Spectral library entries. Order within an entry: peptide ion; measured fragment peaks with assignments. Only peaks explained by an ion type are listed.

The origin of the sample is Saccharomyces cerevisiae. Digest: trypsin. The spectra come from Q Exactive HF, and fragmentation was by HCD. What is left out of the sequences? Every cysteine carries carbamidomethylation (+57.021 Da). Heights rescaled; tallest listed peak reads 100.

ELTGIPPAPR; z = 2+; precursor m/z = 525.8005
[
175.120, Intensität 5 (y1+)
183.149, Intensität 5 (int. IP-CO)
211.144, Intensität 5 (int. IP)
215.139, Intensität 34 (a2+)
243.134, Intensität 12 (b2+)
269.161, Intensität 13 (y5++)
326.171, Intensität 6 (b3-H2O+)
383.192, Intensität 12 (b4-H2O+)
401.204, Intensität 6 (b4+)
440.263, Intensität 7 (y4+)
520.290, Intensität 7 (y5-NH3+)
537.315, Intensität 100 (y5+)
707.423, Intensität 12 (y7+)
808.467, Intensität 20 (y8+)
]
Confidence: almost certain, 99%

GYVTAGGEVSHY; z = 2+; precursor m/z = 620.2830
[
110.072, Intensität 79 (immonium H)
136.076, Intensität 54 (immonium Y)
193.097, Intensität 100 (a2+)
221.092, Intensität 95 (b2+)
319.140, Intensität 55 (y2+)
406.172, Intensität 47 (y3+)
748.328, Intensität 52 (y7+)
819.364, Intensität 34 (y8+)
920.412, Intensität 44 (y9+)
]
Confidence: almost certain, 99%

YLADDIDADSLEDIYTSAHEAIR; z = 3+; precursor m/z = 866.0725
[
110.072, Intensität 5 (immonium H)
136.076, Intensität 95 (immonium Y)
173.129, Intensität 4 (int. SL-CO)
175.119, Intensität 12 (y1+)
185.128, Intensität 4 (int. LA)
187.071, Intensität 9 (int. AD)
201.123, Intensität 12 (int. SL)
229.118, Intensität 8 (int. DI)
249.160, Intensität 100 (a2+)
277.155, Intensität 46 (b2+)
288.203, Intensität 4 (y2+)
300.155, Intensität 5 (int. LAD)
344.145, Intensität 9 (int. DDI)
348.193, Intensität 6 (b3+)
358.161, Intensität 4 (int. LED)
359.239, Intensität 11 (y3+)
387.188, Intensität 7 (int. ADSL)
389.130, Intensität 6 (int. DADS)
415.182, Intensität 12 (int. LADD)
445.193, Intensität 5 (int. DSLE)
488.284, Intensität 9 (y4+)
578.247, Intensität 6 (b5+)
625.342, Intensität 13 (y5+)
696.379, Intensität 9 (y6+)
783.411, Intensität 18 (y7+)
884.459, Intensität 25 (y8+)
1047.522, Intensität 38 (y9+)
1160.606, Intensität 11 (y10+)
1275.634, Intensität 15 (y11+)
1404.675, Intensität 12 (y12+)
]
Confidence: almost certain, 99%

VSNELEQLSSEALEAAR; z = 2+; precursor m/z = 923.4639
[
175.119, Intensität 20 (y1+)
202.082, Intensität 13 (int. SN)
216.098, Intensität 6 (int. NE-CO)
226.082, Intensität 8 (int. NE-H2O)
243.134, Intensität 10 (int. EL)
244.093, Intensität 27 (int. NE)
246.156, Intensität 11 (y2+)
283.141, Intensität 7 (b3-H2O+)
301.151, Intensität 12 (b3+)
317.193, Intensität 26 (y3+)
331.125, Intensität 31 (int. SNE)
339.166, Intensität 6 (int. NEL-H2O)
357.177, Intensität 16 (int. NEL)
371.193, Intensität 9 (int. LEQ)
402.198, Intensität 10 (a4+)
412.182, Intensität 6 (b4-H2O+)
430.193, Intensität 29 (b4+)
444.209, Intensität 19 (int. SNEL)
446.237, Intensität 18 (y4+)
515.283, Intensität 7 (a5+)
543.279, Intensität 10 (b5+)
559.321, Intensität 11 (y5+)
630.358, Intensität 22 (y6+)
672.320, Intensität 7 (b6+)
759.400, Intensität 13 (y7+)
846.432, Intensität 32 (y8+)
933.464, Intensität 100 (y9+)
1046.549, Intensität 53 (y10+)
1156.600, Intensität 5 (y11-H2O+)
1157.582, Intensität 14 (y11-NH3+)
1174.607, Intensität 49 (y11+)
1285.644, Intensität 7 (y12-H2O+)
1286.630, Intensität 7 (y12-NH3+)
1303.650, Intensität 51 (y12+)
1416.734, Intensität 16 (y13+)
]
Confidence: almost certain, 99%